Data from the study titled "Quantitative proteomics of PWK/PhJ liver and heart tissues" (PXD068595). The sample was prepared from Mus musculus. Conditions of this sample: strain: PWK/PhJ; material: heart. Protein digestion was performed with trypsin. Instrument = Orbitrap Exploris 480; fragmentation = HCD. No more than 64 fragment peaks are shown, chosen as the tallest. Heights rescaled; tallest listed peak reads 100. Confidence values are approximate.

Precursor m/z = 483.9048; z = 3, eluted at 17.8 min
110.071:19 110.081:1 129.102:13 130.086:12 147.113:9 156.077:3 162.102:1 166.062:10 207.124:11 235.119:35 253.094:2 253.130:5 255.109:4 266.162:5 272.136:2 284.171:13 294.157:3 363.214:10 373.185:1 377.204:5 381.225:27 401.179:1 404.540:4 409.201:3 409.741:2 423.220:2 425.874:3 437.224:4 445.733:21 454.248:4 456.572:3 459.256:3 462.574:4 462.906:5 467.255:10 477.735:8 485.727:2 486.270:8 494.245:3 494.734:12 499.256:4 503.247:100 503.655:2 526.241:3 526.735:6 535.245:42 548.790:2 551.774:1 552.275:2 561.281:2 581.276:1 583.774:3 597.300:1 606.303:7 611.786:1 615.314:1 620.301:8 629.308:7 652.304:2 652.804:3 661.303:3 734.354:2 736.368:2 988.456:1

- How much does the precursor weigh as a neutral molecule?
  First m/z − 1.00728, then × 3: 1448.693 Da.

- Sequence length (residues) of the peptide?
  11 residues.

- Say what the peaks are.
  110.071 -> imm H; 129.102 -> y1-18; 130.086 -> y1-17; 147.113 -> y1; 255.109 -> b2-17; 266.162 -> y2-18; 272.136 -> b2; 284.171 -> y2; 363.214 -> y3-18; 373.185 -> a3; 381.225 -> y3; 401.179 -> b3; 409.201 -> b6(2+); 462.574 -> prec-64(3+); 462.906 -> prec-64(3+)+i; 477.735 -> b7(2+); 526.241 -> b8-18(2+); 526.735 -> b8-17(2+); 535.245 -> b8(2+); 581.276 -> y9-17(2+); 583.774 -> b9(2+); 597.300 -> b5-64; 652.304 -> b10(2+); 652.804 -> b10(2+)+i; 661.303 -> b5

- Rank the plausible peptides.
  DREIM[+15.9949]RHDPHK [near certain, 99%]

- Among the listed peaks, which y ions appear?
  y1, y2 and y3.

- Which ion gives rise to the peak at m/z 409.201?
  mz=409.201; ion=b6(2+); description=the first 6 residues (DREIMR), charge 2+